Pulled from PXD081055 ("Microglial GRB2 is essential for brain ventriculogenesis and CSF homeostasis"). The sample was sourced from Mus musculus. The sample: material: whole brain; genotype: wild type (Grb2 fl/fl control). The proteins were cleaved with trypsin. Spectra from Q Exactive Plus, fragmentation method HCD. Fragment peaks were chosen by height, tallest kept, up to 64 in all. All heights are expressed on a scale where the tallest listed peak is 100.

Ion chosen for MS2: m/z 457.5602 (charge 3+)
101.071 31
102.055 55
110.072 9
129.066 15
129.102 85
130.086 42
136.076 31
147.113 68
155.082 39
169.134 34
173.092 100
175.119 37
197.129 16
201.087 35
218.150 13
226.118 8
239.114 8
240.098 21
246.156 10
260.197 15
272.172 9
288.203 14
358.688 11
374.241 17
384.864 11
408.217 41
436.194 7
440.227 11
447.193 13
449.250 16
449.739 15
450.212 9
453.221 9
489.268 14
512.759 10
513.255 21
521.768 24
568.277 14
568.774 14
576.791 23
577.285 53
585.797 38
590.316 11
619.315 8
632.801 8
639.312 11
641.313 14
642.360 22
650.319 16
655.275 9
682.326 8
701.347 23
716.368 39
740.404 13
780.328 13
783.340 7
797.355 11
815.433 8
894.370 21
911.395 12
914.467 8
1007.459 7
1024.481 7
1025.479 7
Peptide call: AEQQGRPDDNLK
Confidence: very strong
Mods: none
Precursor error: +0.1 ppm
Intensity explained: 51%
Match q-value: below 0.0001
Organism: Mus musculus
Neutral mass: 1369.659 Da
Annotation: 147.11: y1+ | 260.20: y2+ | 374.24: y3+ | 489.27: y4+ | 701.35: y6+ | 914.47: y8+ | 521.77: y9++ | 585.80: y10++ | 650.32: y11++ | 201.09: b2+ | 129.10: y1-H2O+ | 130.09: y1-NH3+ | 512.76: y9-H2O++ | 513.26: y9-NH3++ | 576.79: y10-H2O++ | 577.29: y10-NH3++ | 641.31: y11-H2O++ | 173.09: a2+ | 101.07: Q immonium | 102.06: E immonium